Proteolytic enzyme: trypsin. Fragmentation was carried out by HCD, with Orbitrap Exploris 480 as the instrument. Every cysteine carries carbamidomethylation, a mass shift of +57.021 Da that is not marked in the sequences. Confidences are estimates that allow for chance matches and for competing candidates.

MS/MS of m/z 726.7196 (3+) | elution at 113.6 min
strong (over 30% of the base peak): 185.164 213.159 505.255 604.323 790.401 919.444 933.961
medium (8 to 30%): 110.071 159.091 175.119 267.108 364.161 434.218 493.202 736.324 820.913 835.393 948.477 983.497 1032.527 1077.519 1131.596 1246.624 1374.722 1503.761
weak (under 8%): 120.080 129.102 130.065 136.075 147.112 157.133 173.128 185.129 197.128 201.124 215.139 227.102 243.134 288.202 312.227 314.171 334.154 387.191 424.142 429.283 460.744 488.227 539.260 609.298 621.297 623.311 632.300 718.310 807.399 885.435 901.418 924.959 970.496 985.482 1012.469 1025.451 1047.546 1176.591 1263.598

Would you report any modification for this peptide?
No modifications to list.

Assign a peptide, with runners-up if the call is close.
1. VLVPEHEKDVLEWVACVR	high

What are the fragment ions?
213.16 = b2, 185.16 = a2, 505.26 = y4, 790.40 = y6, 604.32 = y5, 933.96 = y15^2, 919.44 = y7, 1032.53 = y8, 159.09 = imm. W, 110.07 = imm. H, 1246.62 = y10, 820.91 = y13^2, 1374.72 = y11, 175.12 = y1, 267.11 = int. EH, 434.22 = y3, 493.20 = int. PEHE, 1131.60 = y9, 983.50 = y16^2, 1503.76 = y12, 364.16 = int. PEH, 736.32 = int. PEHEKD, 1047.55 = b9, 312.23 = b3, 621.30 = int. PEHEK, 215.14 = int. LE-CO, 387.19 = y6-NH3^2, 197.13 = int. VP, 924.96 = y15-H2O^2, 488.23 = y4-NH3, 243.13 = int. LE, 885.44 = y14^2, 227.10 = int. PE